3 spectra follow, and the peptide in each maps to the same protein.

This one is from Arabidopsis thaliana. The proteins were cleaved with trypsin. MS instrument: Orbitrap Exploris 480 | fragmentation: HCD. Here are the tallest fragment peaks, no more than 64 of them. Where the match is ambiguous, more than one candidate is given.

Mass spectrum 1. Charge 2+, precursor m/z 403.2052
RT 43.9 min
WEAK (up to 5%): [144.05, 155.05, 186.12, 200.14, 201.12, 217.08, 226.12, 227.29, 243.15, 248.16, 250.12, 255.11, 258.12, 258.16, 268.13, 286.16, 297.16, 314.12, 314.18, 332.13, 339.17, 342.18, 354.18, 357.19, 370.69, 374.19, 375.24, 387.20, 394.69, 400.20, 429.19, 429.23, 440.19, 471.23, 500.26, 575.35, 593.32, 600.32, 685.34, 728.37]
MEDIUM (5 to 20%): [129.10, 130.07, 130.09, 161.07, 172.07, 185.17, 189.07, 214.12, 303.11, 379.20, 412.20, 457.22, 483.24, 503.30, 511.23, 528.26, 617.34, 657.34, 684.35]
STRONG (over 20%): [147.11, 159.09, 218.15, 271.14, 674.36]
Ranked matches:
- MGNVWAK (confidence 0.99)
Fragment assignments: y(1)-18 129.10, y(1)-17 130.09, y(1) 147.11, immonium W 159.09, a(2) 161.07, int(GN) 172.07, int(NV-28) 186.12, b(2) 189.07, y(2)-18 200.14, y(2)-17 201.12, int(NV) 214.12, y(2) 218.15, int(WA) 258.12, int(VW-28) 258.16, int(GNV) 271.14, int(VW) 286.16, b(3) 303.11, int(VWA) 357.19, y(3)-17 387.20, prec-17^2+ 394.69, int(NVW) 400.20, int(GNVW) 457.22, int(NVWA) 471.23, y(4) 503.30, y(5)-17 600.32, y(5) 617.34, y(6)-17 657.34, y(6) 674.36

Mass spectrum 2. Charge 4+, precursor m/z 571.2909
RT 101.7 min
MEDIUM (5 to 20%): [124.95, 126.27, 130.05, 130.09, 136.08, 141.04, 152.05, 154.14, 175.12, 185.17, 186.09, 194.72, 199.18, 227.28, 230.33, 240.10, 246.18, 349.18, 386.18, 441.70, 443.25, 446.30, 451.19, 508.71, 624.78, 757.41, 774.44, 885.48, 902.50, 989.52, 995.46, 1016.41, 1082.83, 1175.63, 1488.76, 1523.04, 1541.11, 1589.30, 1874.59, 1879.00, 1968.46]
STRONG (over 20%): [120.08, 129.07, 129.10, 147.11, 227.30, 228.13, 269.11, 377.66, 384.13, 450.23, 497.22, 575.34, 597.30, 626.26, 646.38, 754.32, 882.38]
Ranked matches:
- MHDLEQQIINASQQAESLVK (confidence 0.99)
Fragment assignments: y(1)-18 129.10, y(1)-17 130.09, y(1) 147.11, int(NA) 186.09, int(IN) 228.13, y(2) 246.18, b(2) 269.11, b(6)^2+ 377.66, b(3) 384.13, b(7)^2+ 441.70, y(4) 446.30, b(4) 497.22, y(5) 575.34, b(5) 626.26, y(6) 646.38, b(6) 754.32, y(7)-17 757.41, y(7) 774.44, b(7) 882.38, y(8)-17 885.48, y(8) 902.50, y(9) 989.52, b(8) 995.46

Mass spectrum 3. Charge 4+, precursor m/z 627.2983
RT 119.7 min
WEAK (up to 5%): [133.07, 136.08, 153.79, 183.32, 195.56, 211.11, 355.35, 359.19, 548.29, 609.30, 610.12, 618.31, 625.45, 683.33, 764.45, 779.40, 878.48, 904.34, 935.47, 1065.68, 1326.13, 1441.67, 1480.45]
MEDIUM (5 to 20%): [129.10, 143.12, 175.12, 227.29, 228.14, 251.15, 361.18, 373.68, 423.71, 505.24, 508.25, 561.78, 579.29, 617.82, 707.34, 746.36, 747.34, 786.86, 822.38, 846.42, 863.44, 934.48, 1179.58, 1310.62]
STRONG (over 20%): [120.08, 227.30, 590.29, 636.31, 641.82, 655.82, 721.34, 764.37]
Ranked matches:
- HLDTLHEYLGMMMAVQGAFADR (confidence 0.99)
Fragment assignments: immonium F 120.08, immonium Y 136.08, y(1) 175.12, int(VQ) 228.14, b(2) 251.15, b(6)^2+ 359.19, y(3) 361.18, y(7)-18^2+ 373.68, b(7)^2+ 423.71, b(8)^2+ 505.24, y(4) 508.25, b(9)^2+ 561.78, y(5) 579.29, b(10)^2+ 590.29, y(6) 636.31, b(11)^2+ 655.82, b(12)^2+ 721.34, y(7)-18 746.36, y(7)-17 747.34, y(7) 764.37, b(13)^2+ 786.86, b(14)^2+ 822.38, b(7) 846.42, y(8) 863.44, y(9) 934.48, b(10) 1179.58, b(11) 1310.62, b(12) 1441.67

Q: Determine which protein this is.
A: Sorting nexin 2A (SNX2A, Q8L5Z7).

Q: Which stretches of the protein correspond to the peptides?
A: MHDLEQQIINASQQAESLVK (360-379), HLDTLHEYLGMMMAVQGAFADR (442-463), MGNVWAK (566-572).

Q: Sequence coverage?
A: covered=49; length=587 residues; coverage=8%